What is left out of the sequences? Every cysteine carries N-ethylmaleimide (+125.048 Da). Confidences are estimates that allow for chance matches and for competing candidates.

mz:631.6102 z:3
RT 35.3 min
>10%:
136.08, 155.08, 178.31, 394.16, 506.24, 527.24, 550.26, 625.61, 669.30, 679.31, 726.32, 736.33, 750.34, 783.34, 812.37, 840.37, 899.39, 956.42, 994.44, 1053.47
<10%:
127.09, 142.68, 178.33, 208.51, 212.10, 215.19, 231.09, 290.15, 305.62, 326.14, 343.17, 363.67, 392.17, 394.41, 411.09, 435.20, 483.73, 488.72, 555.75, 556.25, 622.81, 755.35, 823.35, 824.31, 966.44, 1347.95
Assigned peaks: 394.16: y3 +PYD, 550.26: y4 +R, 679.31: y5 +E, 736.33: y6 +G, 899.39: y7 +Y, 956.42: y8 +G, 1053.47: y9 +P, 527.24: y9^2, 555.75: y10^2 +G, 435.20: b3 +RYD, 506.24: b4 +A, 669.30: b5 +Y, 726.32: b6 +G, 363.67: b6^2, 783.34: b7 +G, 392.17: b7^2, 840.37: b8 +G, 994.44: b10 +PG, 750.34: b14^2, 326.14: b5-H2O^2, 823.35: b8-NH3, 488.72: b10-H2O^2, 755.35: a7, 812.37: a8, 966.44: a10, 625.61: prec-H2O^3, 127.09: int. GP-CO, 155.08: int. GP, 212.10: int. GGP, 343.17: int. GER, 136.08: immonium Y
Rank 1: RYDAYGGGPGYGERPYD [0.99]
Modifications: none
Explained intensity: 91%
Bonds covered: 12 of 16
From protein: BY PROTMAP: gi|472582411|gb|EMS20097.1| transformer-SR ribonucleoprotein [Rhodosporidium toruloides NP11] gi|647402461|emb|CDR48717.1| RHTO0S19e03136g1_1 [Rhodosporidium toruloides] (FGENESH: predicted gene_13.265, A0A0K3CLN8)
Position in protein: 156-172
Neutral mass: 1891.809 Da
Specificity: one end was not made by the enzyme
Stretches of unproven order: R1-D3, P15-D17

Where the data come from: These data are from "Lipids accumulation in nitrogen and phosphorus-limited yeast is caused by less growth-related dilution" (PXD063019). Species in the dataset: Yarrowia lipolytica and Rhodotorula toruloides. Recorded for this sample: strain: IFO0880; material: cells; method: label-free data-dependent acquisition, Orbitrap Fusion Lumos. Proteins were cut into peptides with trypsin. Peptides were fragmented with HCD.